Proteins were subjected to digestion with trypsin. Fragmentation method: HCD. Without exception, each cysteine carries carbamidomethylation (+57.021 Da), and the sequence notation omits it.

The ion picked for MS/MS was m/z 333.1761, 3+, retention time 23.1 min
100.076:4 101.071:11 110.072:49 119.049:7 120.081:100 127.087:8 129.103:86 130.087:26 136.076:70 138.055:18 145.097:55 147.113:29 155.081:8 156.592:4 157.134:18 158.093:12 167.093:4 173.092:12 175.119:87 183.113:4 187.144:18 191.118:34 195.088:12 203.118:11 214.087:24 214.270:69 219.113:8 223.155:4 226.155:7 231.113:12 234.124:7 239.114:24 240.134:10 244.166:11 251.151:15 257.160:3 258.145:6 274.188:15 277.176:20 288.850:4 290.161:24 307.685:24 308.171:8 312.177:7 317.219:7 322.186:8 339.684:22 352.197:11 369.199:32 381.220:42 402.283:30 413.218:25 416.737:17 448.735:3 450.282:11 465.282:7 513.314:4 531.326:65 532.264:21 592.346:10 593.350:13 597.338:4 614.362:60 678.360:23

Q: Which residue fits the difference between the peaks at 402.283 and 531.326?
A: The residue matching the gap of 129.043 is glutamate (E), residue mass 129.043.

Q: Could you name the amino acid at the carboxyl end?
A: Arginine, R.

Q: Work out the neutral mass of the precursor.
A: The m/z less the proton mass (1.00728), all multiplied by 3, is 996.506 Da.

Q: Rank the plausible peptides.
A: TAFM[Oxidation]EKVR
Assignment confidence: 99%

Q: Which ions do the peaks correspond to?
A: 120.081 [immonium F] | 145.097 [a2] | 155.081 [b2-H2O] | 158.093 [y1-NH3] | 173.092 [b2] | 175.119 [y1] | 257.160 [y2-NH3] | 274.188 [y2] | 307.685 [y5-CH4SO++] | 339.684 [y5++] | 381.220 [y6-CH4SO++] | 402.283 [y3] | 413.218 [y6++] | 416.737 [y7-CH4SO++] | 448.735 [y7++] | 513.314 [y4-H2O] | 531.326 [y4] | 614.362 [y5-CH4SO] | 678.360 [y5]

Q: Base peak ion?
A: Assignment for m/z 120.081: immonium F, i.e. the immonium ion of phenylalanine.

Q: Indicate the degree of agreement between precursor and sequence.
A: Error in ppm: +0.2 (calculated m/z 333.1760).

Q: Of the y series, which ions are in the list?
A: y1, y2, y3, y4, y5, y6 and y7.